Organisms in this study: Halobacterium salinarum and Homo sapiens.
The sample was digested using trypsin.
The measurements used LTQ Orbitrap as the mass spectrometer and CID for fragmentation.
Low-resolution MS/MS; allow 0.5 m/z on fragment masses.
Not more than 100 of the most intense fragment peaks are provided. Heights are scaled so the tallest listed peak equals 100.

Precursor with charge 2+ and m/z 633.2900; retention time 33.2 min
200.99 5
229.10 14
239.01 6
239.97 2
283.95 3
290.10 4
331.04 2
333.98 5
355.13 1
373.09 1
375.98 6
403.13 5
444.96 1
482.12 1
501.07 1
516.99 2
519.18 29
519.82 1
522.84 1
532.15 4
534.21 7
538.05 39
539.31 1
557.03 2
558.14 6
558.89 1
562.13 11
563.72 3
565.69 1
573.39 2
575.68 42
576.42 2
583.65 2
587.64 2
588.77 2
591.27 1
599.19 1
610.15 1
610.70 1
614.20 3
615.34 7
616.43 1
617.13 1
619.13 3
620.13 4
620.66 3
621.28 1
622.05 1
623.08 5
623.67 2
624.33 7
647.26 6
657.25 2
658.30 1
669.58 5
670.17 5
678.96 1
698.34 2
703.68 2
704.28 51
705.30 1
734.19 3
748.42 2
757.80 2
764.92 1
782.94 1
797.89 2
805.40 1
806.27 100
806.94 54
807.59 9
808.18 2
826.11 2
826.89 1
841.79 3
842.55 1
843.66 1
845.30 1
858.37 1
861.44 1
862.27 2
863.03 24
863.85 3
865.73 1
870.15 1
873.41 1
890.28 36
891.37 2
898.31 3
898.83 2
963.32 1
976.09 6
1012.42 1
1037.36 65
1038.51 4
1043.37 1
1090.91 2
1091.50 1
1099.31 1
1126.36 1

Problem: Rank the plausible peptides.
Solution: VEFWGDEIDR (very likely)

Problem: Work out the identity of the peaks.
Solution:
* 200.99 = a2
* 229.10 = b2
* 290.10 = y2
* 375.98 = b3
* 403.13 = y3
* 519.18 = y8++
* 532.15 = y4
* 534.21 = a4
* 562.13 = b4
* 583.65 = y9++
* 619.13 = b5
* 624.33 = parent-H2O++
* 647.26 = y5
* 704.28 = y6
* 705.30 = y6 13C
* 734.19 = b6
* 863.03 = b7
* 863.85 = b7 13C
* 890.28 = y7
* 891.37 = y7 13C
* 1037.36 = y8
* 1038.51 = y8 13C

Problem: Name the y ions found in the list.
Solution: y2, y3, y4, y5, y6, y7, y8 and y9.

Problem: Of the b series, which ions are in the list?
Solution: b2, b3, b4, b5, b6 and b7.

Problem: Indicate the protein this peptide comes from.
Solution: UvrABC system protein B (uvrB, Q9HMT9, Halobacterium salinarum), residues 227 to 236.